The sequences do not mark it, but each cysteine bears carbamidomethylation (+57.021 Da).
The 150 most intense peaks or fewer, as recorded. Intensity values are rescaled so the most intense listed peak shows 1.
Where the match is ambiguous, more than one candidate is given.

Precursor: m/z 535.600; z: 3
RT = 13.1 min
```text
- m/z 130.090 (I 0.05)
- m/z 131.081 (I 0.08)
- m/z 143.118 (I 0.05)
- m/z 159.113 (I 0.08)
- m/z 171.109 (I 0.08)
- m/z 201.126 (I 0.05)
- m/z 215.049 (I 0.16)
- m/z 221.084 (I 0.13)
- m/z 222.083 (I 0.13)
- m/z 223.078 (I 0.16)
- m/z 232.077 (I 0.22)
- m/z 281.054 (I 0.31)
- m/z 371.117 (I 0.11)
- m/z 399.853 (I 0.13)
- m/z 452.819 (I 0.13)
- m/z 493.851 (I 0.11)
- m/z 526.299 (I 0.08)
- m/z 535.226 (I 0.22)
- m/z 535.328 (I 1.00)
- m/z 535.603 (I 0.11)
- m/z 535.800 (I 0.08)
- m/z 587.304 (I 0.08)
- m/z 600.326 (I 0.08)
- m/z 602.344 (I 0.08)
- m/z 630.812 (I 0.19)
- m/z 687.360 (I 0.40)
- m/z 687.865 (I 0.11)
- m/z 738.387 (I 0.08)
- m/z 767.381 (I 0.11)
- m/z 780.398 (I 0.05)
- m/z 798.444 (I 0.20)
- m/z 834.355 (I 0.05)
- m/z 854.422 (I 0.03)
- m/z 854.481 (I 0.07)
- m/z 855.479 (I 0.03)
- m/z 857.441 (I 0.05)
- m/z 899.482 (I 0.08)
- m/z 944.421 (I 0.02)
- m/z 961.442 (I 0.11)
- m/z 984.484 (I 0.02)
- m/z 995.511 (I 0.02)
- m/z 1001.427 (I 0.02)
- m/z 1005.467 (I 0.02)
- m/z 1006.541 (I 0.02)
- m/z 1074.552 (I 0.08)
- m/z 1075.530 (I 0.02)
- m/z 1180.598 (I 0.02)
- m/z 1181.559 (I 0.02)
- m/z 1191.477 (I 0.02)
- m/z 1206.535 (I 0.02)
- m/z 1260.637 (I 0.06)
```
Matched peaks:
602.344: y5
961.442: y8
1074.552: y9
587.304: y10^2
1260.637: y11
630.812: y11^2
687.360: y12^2
767.381: y13^2
232.077: b2
944.421: y8-17
535.603: precursor^3
687.865: y12^2 M+1
Top hit: ACISVIDDETEKPK
P(correct): 99%
Lower-ranked matches: n/a
Calculated mass: 1603.7763 Da
Share of listed intensity explained: 27%
Measured neutral mass: 1603.778 Da

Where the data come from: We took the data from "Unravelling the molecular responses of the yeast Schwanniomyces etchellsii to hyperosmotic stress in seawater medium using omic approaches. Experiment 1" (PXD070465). The sample: organism: Schwanniomyces etchellsii; strain: CECT 11406; material: yeast cells. The proteins had been digested by trypsin. Measurements were performed with TripleTOF 6600+ as the instrument.